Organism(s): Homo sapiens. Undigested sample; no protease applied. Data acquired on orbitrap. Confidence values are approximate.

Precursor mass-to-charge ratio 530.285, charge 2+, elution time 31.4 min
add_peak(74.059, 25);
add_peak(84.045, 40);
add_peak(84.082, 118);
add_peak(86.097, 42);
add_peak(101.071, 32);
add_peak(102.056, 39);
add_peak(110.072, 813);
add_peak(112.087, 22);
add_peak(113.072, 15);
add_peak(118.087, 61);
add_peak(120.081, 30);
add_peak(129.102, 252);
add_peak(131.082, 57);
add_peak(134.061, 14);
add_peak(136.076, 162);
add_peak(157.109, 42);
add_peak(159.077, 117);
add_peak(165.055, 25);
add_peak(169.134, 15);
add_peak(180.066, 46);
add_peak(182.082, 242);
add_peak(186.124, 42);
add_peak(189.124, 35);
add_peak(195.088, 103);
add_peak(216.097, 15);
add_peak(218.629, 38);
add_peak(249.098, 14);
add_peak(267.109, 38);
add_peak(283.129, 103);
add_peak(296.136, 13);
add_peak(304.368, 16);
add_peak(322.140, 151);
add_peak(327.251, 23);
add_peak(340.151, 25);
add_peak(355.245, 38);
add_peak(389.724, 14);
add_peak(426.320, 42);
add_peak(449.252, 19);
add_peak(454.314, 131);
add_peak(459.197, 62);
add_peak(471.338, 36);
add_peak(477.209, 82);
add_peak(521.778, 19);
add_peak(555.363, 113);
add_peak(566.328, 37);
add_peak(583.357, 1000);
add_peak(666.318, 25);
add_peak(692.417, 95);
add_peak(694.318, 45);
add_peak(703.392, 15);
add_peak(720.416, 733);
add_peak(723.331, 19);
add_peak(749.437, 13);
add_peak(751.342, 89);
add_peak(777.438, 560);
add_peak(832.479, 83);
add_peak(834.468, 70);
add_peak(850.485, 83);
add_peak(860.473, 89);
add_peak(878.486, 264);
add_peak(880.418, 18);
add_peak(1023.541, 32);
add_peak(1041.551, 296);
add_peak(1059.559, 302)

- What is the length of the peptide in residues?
  Length: 9 residues.

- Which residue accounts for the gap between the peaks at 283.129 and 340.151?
  Taking the difference yields 57.022, in agreement with glycine (G), residue mass 57.021.

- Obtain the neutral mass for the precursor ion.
  From (m/z − 1.00728) × 2 we get 1058.555 Da.

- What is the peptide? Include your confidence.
  RVVVEHGTY 99%

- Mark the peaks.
  * 583.357 = b5
* 110.072 = Imm-H
* 720.416 = b6
* 777.438 = b7
* 1059.559 = p
* 878.486 = b8
* 182.082 = y1
* 136.076 = Imm-Y
* 322.140 = y3-H2O
* 454.314 = b4
* 159.077 = internal-GT
* 555.363 = a5
* 283.129 = y2
* 195.088 = internal-HG
* 692.417 = a6
* 860.473 = b8-H2O
* 850.485 = a8
* 477.209 = y4
* 459.197 = y4-H2O
* 131.082 = internal-GT-CO
* 426.320 = a4
* 84.045 = Imm-E-H2O
* 102.056 = Imm-E
* 267.109 = internal-EH
* 355.245 = b3
* 566.328 = b5-NH3
* 74.059 = Imm-T
* 340.151 = y3
* 327.251 = a3
* 112.087 = Imm-R-NH3
* 703.392 = b6-NH3
* 249.098 = internal-EH-H2O
* 296.136 = internal-HGT

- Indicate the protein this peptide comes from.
  D-aminoacyl-tRNA deacylase 2 (DTD2, Q96FN9), residues 140 to 148.